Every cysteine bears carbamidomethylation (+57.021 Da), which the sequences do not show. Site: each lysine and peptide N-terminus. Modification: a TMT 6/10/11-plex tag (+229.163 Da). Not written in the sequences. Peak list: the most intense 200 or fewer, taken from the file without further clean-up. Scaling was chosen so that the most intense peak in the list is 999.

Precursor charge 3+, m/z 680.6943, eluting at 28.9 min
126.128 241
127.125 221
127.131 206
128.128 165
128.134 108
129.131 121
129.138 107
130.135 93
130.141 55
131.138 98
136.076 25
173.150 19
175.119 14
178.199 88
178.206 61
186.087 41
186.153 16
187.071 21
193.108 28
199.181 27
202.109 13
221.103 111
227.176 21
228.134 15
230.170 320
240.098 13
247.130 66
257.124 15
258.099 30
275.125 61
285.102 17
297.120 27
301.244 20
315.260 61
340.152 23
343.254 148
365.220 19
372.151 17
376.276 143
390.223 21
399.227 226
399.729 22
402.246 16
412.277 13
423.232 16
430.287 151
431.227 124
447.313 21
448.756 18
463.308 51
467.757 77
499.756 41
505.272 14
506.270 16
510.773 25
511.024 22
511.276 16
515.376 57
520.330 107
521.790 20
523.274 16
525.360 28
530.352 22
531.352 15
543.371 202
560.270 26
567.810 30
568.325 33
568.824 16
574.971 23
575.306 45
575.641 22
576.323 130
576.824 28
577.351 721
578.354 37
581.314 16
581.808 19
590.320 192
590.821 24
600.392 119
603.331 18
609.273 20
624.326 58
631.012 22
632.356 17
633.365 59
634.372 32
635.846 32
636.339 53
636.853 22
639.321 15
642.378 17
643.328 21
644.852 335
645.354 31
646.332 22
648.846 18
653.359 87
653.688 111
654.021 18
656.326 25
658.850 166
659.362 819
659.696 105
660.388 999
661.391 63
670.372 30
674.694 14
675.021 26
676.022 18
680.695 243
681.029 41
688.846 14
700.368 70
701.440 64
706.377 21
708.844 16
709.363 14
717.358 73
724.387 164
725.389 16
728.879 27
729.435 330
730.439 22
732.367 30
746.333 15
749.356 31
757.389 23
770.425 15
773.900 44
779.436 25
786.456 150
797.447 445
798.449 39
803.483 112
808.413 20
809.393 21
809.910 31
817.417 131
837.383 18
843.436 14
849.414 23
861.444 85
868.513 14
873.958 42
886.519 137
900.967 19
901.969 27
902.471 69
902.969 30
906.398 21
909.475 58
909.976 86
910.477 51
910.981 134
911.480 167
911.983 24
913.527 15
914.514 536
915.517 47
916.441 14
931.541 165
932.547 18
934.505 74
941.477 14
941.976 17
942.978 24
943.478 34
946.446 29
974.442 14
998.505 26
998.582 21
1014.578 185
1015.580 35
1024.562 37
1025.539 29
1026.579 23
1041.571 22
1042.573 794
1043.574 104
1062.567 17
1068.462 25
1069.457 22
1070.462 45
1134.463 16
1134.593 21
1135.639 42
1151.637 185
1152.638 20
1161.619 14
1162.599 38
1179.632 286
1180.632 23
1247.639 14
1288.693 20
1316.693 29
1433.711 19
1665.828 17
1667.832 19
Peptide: LSIGEGQQHHM(ox)GGSK - 99%
Precursor error: -0.7 ppm
Explained intensity: 74%
Bonds covered: 14 of 14
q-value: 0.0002
From protein: Fibrinogen gamma chain (Fgg, Q8VCM7)
Neutral mass: 2039.061 Da
Fragment assignments:
126.128 → reporter ion
127.125 → reporter ion
127.131 → reporter ion
128.128 → reporter ion
128.134 → reporter ion
129.131 → reporter ion
129.138 → reporter ion
130.135 → reporter ion
130.141 → reporter ion
131.138 → reporter ion
186.087 → int GQ
187.071 → int GE
230.170 → intact tag
247.130 → int HH-CO
257.124 → int QQ
275.125 → int HH
285.102 → int HM(ox)
315.260 → a1
343.254 → b1
372.151 → int GEGQ
376.276 → y1
399.227 → y6-CH4SO 2+
399.729 → y6-CH4SO 2+ M+1
412.277 → b2-H2O
430.287 → b2
431.227 → y6 2+
463.308 → y2
467.757 → y7-CH4SO 2+
499.756 → y7 2+
515.376 → a3
520.330 → y3
525.360 → b3-H2O
543.371 → b3
577.351 → y4
578.354 → y4 M+1
581.314 → b9-H2O 2+
581.808 → b9-NH3 2+
590.320 → b9 2+
590.821 → b9 2+ M+1
600.392 → b4
624.326 → y10-CH4SO 2+
656.326 → y10 2+
658.850 → b10 2+
659.362 → parent-CH4SO 3+
659.696 → parent-CH4SO 3+ M+1
660.388 → y5-CH4SO
661.391 → y5-CH4SO M+1
674.694 → parent-H2O 3+
675.021 → parent-NH3 3+
680.695 → parent 3+
681.029 → parent 3+ M+1
701.440 → a5
706.377 → y5-H2O
717.358 → y12-CH4SO 2+
724.387 → y5
725.389 → y5 M+1
729.435 → b5
730.439 → b5 M+1
732.367 → b11 2+
749.356 → y12 2+
786.456 → b6
797.447 → y6-CH4SO
798.449 → y6-CH4SO M+1
817.417 → y14-CH4SO 2+
843.436 → y6-H2O
849.414 → y14 2+
861.444 → y6
886.519 → a7
914.514 → b7
915.517 → b7 M+1
934.505 → y7-CH4SO
998.505 → y7
1014.578 → a8
1015.580 → a8 M+1
1024.562 → b8-H2O
1025.539 → b8-NH3
1042.573 → b8
1043.574 → b8 M+1
1062.567 → y8-CH4SO
1151.637 → a9
1152.638 → a9 M+1
1161.619 → b9-H2O
1162.599 → b9-NH3
1179.632 → b9
1180.632 → b9 M+1
1247.639 → y10-CH4SO
1288.693 → a10
1316.693 → b10
1433.711 → y12-CH4SO

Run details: organism=Mus musculus. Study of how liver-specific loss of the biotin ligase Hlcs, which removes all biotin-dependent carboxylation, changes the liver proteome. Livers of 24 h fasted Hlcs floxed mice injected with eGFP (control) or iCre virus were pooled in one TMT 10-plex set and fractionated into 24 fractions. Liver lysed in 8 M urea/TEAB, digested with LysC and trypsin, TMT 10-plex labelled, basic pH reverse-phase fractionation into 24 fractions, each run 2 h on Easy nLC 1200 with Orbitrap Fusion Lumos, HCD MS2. Recorded for this sample: run type: fraction series; material: liver; genotype: Hlcs floxed; time: 24 h fasted; tmt mix: eGFP-injected control and iCre-injected Hlcs liver knockout; fraction: 5. Peptides were produced with trypsin as the protease. Instrument: Orbitrap Fusion Lumos (fragmentation by HCD).